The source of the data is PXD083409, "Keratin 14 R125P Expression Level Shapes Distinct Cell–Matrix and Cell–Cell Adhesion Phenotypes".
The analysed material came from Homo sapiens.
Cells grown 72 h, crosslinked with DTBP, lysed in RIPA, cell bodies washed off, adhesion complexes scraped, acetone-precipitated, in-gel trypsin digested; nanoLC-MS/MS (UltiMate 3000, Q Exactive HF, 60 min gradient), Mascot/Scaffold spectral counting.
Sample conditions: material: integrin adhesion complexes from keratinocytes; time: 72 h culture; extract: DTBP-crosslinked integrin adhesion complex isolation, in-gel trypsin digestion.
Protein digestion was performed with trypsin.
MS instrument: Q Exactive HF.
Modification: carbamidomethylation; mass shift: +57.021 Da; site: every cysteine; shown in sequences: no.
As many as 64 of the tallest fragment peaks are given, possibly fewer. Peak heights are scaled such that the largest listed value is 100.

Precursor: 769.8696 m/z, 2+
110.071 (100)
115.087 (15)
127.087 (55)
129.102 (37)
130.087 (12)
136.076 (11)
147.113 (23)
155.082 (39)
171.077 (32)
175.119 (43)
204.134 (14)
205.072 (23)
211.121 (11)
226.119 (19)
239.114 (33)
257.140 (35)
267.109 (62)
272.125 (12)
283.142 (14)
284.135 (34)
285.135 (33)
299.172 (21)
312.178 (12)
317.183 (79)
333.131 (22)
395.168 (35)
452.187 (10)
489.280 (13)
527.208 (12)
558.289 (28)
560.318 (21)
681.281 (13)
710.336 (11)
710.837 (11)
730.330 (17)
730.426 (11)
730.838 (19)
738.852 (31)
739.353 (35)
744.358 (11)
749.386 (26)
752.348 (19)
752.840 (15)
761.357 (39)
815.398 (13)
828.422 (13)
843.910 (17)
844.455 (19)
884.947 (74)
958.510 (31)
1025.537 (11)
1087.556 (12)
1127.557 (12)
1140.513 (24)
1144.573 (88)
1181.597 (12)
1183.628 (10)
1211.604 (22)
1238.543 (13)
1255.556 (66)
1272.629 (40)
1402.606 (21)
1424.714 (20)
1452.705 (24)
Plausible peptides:
* [+27.9949]-THQGENNGLANSIR: leaning, 70%
* T[+27.9949]HQGENNGLANSIR: doubtful, 15%
These differ only in where the modification sits.
Ion assignments for the leading candidate: imm. H 110.071, y1 175.119, a2 239.114, b2 267.109, int(LAN) 299.172, b3 395.168, b4 452.187, y4 489.280, y5 560.318, y7 730.426, precursor-NH3²⁺ 761.357, y8 844.455, y9 958.510, y10 1087.556, y11-NH3 1127.557, y11 1144.573, y12 1272.629